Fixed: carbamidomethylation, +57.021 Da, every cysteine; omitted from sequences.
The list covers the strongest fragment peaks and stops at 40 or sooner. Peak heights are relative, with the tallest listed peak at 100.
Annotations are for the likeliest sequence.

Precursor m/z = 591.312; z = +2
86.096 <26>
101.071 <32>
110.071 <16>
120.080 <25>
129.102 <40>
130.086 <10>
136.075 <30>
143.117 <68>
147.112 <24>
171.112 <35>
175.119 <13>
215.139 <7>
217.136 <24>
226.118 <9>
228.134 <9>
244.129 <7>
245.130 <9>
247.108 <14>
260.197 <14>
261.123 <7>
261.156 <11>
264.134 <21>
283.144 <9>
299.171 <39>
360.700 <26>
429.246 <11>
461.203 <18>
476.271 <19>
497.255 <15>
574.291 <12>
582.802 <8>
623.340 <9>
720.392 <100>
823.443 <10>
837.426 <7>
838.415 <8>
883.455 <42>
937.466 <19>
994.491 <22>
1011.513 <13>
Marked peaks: y1 +K = 147.112, y2 +L = 260.197, y4 +SE = 476.271, y5 +F = 623.340, y6 +P = 720.392, y6^2 = 360.700, y7 +Y = 883.455, y8 +Q = 1011.513, b2 +AV = 171.112, b3 +Q = 299.171, y1-H2O = 129.102, y1-NH3 = 130.086, y8-NH3 = 994.491, y8-H2O^2 = 497.255, a2 = 143.117, precursor-NH3^2 = 582.802, int(VQ) = 228.134, int(PF) = 245.130, int(YP) = 261.123, int(PFSE) = 461.203, immonium L/I = 86.096, immonium Q = 101.071, immonium F = 120.080, immonium Y = 136.075
Peptide candidates: {"AVQYPFSELK": "high, 99%"}
Modified residues: none
Monoisotopic mass: 1180.6128 Da
Share of listed intensity explained: 76%
Cleavages seen: 7 of 9
Protein match: UDP-N-acetylmuramoylalanine--D-glutamate ligase (murD, A0A1P8JI15)
Position in protein: 230-239
Measured neutral mass: 1180.609 Da

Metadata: The sample was prepared from Prevotella intermedia ATCC 25611 = DSM 20706. The sample: strain: ATCC 25611; medium: brain-heart infusion and tryptic soy broth with hemin, vitamin K and cysteine; time: 24 h growth. The protease here was trypsin. The experiment used Orbitrap Fusion Lumos as its mass spectrometer.